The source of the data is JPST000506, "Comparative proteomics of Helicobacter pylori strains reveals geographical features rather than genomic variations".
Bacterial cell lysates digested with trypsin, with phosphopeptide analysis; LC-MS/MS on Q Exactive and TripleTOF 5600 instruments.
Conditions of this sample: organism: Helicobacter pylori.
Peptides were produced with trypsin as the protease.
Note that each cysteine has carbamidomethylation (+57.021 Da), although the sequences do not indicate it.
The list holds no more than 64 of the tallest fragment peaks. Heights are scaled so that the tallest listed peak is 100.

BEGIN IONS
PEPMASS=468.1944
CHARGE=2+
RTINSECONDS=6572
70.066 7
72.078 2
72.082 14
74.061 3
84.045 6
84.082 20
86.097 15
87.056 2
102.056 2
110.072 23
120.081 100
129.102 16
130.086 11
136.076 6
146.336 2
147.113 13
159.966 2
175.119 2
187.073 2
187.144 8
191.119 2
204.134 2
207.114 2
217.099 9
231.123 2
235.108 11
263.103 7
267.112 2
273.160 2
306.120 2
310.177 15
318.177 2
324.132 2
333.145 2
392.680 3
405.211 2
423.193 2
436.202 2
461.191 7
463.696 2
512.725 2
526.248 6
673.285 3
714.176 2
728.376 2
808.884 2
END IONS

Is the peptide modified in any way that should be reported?
Yes. Mods: oxidation on M3.

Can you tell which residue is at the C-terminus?
The residue is lysine (K).

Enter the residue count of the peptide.
A total of 7 residues.

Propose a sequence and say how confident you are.
FDM(+15.99)SEYK [95%]

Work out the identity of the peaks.
y1+ at 147.113; y2+ at 310.177; y4+ at 526.248; y5+ at 673.285; b2+ at 263.103; y1-H2O+ at 129.102; y1-NH3+ at 130.086; a2+ at 235.108; imm(E-H2O) at 84.045; imm(K-NH3) at 84.082; imm(E) at 102.056; imm(F) at 120.081; imm(Y) at 136.076
Likely interfering peptide: HEGHFGFNASNGK, 3+, precursor 467.88. Ions: y2+ at 204.134; y3+ at 318.177; b3+ at 324.132; y4+ at 405.211; b4+ at 461.191